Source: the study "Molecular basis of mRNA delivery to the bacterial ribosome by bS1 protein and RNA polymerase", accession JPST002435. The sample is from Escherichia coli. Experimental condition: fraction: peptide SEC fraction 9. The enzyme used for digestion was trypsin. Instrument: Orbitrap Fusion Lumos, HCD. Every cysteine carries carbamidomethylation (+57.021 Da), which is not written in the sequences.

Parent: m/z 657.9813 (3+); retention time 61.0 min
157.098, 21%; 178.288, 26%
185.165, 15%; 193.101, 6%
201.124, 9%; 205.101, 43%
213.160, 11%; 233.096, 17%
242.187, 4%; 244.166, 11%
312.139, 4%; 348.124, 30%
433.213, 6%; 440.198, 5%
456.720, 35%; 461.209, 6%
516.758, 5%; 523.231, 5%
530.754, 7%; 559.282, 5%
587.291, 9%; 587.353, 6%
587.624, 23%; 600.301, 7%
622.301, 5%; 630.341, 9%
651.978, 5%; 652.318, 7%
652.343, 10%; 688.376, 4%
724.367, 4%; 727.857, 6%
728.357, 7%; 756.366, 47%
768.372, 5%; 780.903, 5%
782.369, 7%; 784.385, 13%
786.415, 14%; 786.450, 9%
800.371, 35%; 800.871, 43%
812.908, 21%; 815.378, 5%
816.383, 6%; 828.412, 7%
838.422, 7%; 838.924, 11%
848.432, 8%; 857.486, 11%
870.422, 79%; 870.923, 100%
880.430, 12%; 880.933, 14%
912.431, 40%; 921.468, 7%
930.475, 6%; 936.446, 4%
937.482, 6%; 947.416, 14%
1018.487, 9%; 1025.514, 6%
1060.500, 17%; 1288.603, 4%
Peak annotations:
205.101  a2
233.096  b2
244.166  y2
348.124  b3
433.213  a4
456.720  y7++
461.209  b4
530.754  b10++
651.978  precursor-H2O+++
652.318  y5
724.367  y13-CH4SO++
727.857  y12++
728.357  y12++ iso1
756.366  y13++
800.371  b8-H2O
812.908  y14++
815.378  y6
838.422  y15-CH4SO++
838.924  y15-CH4SO++ iso1
848.432  y7-CH4SO
870.422  y15++
870.923  y15++ iso1
912.431  y7
947.416  b9
1025.514  y8
1060.500  b10
Best match: TMDIGGDKELPYM[Oxidation]NFPK (secure)
Molecular formula: C87H134N20O28S2; Precursor mass error: +5.2 ppm; Bond coverage: 9 of 16; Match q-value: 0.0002; Source protein: Phosphoenolpyruvate-protein phosphotransferase (ptsI, P08839); Residues: 333-349; Organism: Escherichia coli; Residues the ladder does not order: T1-M2, G6-E9, M13-F15, P16-K17